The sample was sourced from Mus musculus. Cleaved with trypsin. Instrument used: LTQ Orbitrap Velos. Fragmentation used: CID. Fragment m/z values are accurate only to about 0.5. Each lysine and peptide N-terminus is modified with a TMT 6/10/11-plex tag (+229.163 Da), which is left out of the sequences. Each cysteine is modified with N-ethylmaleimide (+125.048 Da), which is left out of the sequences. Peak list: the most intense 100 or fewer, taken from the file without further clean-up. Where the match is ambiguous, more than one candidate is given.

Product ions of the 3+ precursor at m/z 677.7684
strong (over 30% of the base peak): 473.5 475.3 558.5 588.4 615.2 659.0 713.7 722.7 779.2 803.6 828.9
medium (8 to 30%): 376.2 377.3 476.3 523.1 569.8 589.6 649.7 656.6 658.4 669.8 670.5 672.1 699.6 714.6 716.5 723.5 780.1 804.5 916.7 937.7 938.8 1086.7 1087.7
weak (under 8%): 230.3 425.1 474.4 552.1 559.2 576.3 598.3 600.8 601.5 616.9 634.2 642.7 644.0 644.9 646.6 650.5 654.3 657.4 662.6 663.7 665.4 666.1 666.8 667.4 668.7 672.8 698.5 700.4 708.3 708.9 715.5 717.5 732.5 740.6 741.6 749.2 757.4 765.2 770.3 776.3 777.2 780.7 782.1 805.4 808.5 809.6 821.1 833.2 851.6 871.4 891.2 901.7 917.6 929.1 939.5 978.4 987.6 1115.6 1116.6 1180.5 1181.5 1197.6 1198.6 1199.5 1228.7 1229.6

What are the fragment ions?
376.2 -> y1, 475.3 -> y2, 588.4 -> y3, 716.5 -> y4, 803.6 -> y5, 916.7 -> y6, 987.6 -> y7, 1086.7 -> y8, 601.5 -> y9++, 473.5 -> b5++, 523.1 -> b6++, 1115.6 -> b7, 558.5 -> b7++, 1228.7 -> b8, 615.2 -> b8++, 658.4 -> b9++, 779.2 -> b11++, 828.9 -> b12++, 1087.7 -> a7, 722.7 -> b10++ or y12++, 672.1 -> parent-H2O+++, 377.3 -> y1 isotope, 476.3 -> y2 isotope, 589.6 -> y3 isotope, 717.5 -> y4 isotope, 804.5 -> y5 isotope, 1116.6 -> b7 isotope, 1229.6 -> b8 isotope

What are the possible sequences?
- KSVGDVALSQIVK, probability 99%

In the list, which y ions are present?
y1, y2, y3, y4, y5, y6, y7, y8 and y9.